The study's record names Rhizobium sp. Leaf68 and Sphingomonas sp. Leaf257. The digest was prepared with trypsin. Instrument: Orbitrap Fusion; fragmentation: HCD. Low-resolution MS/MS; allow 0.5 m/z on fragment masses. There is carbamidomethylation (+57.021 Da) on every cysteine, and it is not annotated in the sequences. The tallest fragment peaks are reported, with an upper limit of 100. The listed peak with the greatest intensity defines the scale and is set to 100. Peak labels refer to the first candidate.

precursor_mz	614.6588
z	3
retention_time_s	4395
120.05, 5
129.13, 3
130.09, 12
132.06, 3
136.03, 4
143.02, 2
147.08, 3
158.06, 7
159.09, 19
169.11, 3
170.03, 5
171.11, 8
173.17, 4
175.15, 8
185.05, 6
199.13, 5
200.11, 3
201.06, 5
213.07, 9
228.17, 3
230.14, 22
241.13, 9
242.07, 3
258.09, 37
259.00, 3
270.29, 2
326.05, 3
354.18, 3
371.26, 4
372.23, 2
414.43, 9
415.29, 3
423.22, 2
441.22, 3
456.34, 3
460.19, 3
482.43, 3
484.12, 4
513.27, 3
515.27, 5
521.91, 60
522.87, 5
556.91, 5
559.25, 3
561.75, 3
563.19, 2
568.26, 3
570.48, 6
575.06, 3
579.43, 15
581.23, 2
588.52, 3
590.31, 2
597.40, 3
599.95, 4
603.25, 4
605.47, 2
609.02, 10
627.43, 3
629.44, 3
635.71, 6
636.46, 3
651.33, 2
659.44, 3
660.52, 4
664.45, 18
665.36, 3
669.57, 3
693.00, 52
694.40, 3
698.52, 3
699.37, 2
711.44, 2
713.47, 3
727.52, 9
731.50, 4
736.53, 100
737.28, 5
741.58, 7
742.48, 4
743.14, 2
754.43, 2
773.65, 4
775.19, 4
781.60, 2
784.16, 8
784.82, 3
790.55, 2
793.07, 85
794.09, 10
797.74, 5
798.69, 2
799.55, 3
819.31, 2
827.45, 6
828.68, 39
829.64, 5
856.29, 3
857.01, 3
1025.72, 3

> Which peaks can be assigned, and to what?
736.53 -> y15++, 793.07 -> y16++, 521.91 -> y10++ or b11++, 693.00 -> y14++, 828.68 -> y17++, 258.09 -> b2, 230.14 -> a2, 159.09 -> Imm-W, 664.45 -> y13++ or b14++, 579.43 -> y11++, 609.02 -> precursor-H2O+++, 241.13 -> b2-NH3, 727.52 -> y15-H2O++, 175.15 -> y1, 371.26 -> b3

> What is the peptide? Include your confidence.
WALSGGLDAGNVGEAIRR
Assignment confidence: 0.99

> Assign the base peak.
The peak at m/z 736.53 is y15++: the last 15 residues (SGGLDAGNVGEAIRR), charge 2+.

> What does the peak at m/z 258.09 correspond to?
The peak at m/z 258.09 is assigned to b2, which represents the first 2 residues (WA), charge 1+.

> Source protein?
N-(5'-phosphoribosyl)anthranilate isomerase (trpF, A0A147I4N4, Sphingomonas sanguinis), residues 161 to 178.

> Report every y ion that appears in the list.
y1, y11, y14, y15, y16 and y17.